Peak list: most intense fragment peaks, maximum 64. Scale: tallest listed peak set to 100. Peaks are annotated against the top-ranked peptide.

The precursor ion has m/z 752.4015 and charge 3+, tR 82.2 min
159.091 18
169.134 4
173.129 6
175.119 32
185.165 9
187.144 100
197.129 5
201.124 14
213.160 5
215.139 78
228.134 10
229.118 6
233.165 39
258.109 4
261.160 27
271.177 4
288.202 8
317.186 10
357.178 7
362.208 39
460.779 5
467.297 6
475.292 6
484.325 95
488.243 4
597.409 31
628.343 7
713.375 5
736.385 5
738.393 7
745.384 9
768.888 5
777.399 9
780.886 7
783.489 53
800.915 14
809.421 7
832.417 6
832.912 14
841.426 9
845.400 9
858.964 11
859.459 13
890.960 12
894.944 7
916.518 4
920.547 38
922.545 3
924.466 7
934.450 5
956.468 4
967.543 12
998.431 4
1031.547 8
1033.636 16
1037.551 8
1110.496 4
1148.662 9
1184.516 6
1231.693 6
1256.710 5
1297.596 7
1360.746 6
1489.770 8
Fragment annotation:
- 159.091: W immonium
- 175.119: y1
- 185.165: int(IV-CO)
- 187.144: a2
- 197.129: b2-H2O
- 201.124: int(DL-CO)
- 213.160: int(IV)
- 215.139: b2
- 228.134: int(VQ)
- 229.118: int(DL)
- 233.165: int(LF-CO)
- 258.109: int(QE)
- 261.160: int(LF)
- 271.177: y2-NH3
- 288.202: y2
- 357.178: int(VQE)
- 362.208: b3
- 460.779: y7++
- 467.297: y4-NH3
- 475.292: b4
- 484.325: y4
- 597.409: y5
- 768.888: y12-NH3++
- 777.399: y12++
- 783.489: y6
- 809.421: y13-CH4SO++
- 832.417: y13-H2O++
- 832.912: y13-NH3++
- 841.426: y13++
- 858.964: y14-CH4SO++
- 859.459: y14-CH4SO++ iso1
- 890.960: y14++
- 920.547: y7
- 1033.636: y8
- 1148.662: y9
- 1231.693: y10-CH4SO
- 1360.746: y11-CH4SO
Peptide call: TLFIVQEEM(+15.99)DLHWIPVIR [firm]
Modifications: oxidation on M9
Elemental formula: C105H163N25O28S
Calculated mass: 2254.1820 Da
Precursor error: +0.3 ppm
Species: Dreissena polymorpha

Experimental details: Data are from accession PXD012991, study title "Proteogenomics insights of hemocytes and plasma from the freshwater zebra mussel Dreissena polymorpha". The sample comes from Dreissena polymorpha. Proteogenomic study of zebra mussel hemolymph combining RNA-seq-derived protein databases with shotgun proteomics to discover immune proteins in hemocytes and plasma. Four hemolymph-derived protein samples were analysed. Protein cleavage by trypsin. Mass spectrometer used: Q Exactive.